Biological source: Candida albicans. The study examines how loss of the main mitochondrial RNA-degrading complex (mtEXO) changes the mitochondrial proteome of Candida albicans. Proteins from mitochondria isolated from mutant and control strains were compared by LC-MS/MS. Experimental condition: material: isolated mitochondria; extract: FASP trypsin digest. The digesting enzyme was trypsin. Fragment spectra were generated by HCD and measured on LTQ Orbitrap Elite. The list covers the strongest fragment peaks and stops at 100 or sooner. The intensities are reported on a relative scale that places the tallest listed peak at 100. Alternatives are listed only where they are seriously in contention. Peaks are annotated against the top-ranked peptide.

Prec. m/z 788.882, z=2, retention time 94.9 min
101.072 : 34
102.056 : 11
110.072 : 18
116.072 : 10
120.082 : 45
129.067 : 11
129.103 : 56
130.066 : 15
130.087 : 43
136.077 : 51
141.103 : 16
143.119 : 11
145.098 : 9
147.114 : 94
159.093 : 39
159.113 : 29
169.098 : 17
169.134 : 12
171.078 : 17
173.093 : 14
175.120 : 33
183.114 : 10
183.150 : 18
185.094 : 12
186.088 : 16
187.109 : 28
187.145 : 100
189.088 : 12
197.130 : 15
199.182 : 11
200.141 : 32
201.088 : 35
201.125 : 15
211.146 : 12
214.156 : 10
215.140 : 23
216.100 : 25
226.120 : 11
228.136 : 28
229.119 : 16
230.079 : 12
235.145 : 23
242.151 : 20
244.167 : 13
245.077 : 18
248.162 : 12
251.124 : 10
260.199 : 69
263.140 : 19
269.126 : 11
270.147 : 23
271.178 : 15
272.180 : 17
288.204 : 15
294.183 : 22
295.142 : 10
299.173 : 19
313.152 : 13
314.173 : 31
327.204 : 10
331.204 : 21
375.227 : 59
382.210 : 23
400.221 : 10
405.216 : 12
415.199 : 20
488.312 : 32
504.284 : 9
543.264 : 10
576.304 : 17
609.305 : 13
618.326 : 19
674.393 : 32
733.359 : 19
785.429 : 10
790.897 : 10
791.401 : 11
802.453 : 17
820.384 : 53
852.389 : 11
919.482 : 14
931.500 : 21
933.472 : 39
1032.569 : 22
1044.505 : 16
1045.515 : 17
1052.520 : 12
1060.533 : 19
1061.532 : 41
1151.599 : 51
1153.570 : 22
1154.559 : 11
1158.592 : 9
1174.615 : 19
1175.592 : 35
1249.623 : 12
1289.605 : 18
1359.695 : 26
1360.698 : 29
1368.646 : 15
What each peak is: 101.072 (imm(Q)), 102.056 (imm(E)), 129.103 (y1-18), 130.087 (y1-17), 147.114 (y1), 159.093 (imm(W)), 159.113 (a2), 169.098 (b2-18), 187.109 (b2), 260.199 (y2), 270.147 (b3-18), 375.227 (y3), 415.199 (internal WLD), 488.312 (y4), 543.264 (internal QWLD), 674.393 (y5), 785.429 (y6-17), 802.453 (y6), 931.500 (y7), 1060.533 (y8), 1289.605 (y10)
Ranked matches:
- VSTNDEEQWLDIK (confidence 99%)
PTMs: none | Chemical formula: C68H105N17O26 | Calculated mass: 1575.7417 Da | Protein: Thioredoxin-like protein 1 (CAALFM_C101300WA, Q5A915) | Taxon: Candida albicans | Neutral mass: 1575.749 Da | Stretches of unproven order: V1-S2, N4-D5
Probably mixed in: TIGGALQISDNSELR (2+, m/z 787.42): 175.120 (y1), 215.140 (b2), 288.204 (y2), 400.221 (b5), 504.284 (y4), 618.326 (y5), 820.384 (y7), 933.472 (y8), 1061.532 (y9), 1174.615 (y10), 1359.695 (y13)